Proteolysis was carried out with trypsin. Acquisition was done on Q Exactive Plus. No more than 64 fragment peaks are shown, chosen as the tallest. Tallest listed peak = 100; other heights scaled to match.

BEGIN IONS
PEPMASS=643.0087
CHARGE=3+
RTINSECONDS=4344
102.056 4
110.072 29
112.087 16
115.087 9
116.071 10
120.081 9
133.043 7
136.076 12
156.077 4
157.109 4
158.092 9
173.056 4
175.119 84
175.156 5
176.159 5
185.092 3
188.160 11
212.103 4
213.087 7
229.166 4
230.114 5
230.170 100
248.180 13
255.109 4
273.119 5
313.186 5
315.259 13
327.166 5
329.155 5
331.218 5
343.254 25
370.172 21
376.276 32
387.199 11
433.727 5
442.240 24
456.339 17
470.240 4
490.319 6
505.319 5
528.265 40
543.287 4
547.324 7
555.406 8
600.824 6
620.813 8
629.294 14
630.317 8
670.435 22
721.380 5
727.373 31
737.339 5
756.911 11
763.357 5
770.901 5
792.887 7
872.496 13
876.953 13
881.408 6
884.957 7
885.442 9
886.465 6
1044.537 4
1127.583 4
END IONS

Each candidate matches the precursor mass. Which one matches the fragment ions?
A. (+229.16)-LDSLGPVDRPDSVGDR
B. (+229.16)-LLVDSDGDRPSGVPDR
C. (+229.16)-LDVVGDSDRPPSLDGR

B
Series b and y, matched ions: 4 for A, 18 for B and 4 for C.

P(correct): 0.99
Matched peaks: 230.170 is tag ion; 175.119 is y1; 528.265 is y10^2+; 727.373 is y7; 343.254 is b1; 442.240 is y8^2+; 670.435 is b4; 370.172 is y3-NH3; 456.339 is b2; 112.087 is immonium R-NH3; 629.294 is y12^2+; 872.496 is b6; 315.259 is a1; 876.953 is b15^2+; 387.199 is y3; 158.092 is y1-NH3; 630.317 is y6; 555.406 is b3; 213.087 is PD internal; 792.887 is y15^2+; 600.824 is b9^2+; 433.727 is y8-NH3^2+; 273.119 is y2-NH3; 721.380 is b12^2+; 329.155 is GDR internal; 1044.537 is b8; 543.287 is y5; 173.056 is DG internal; 157.109 is y1-H2O; 185.092 is PS internal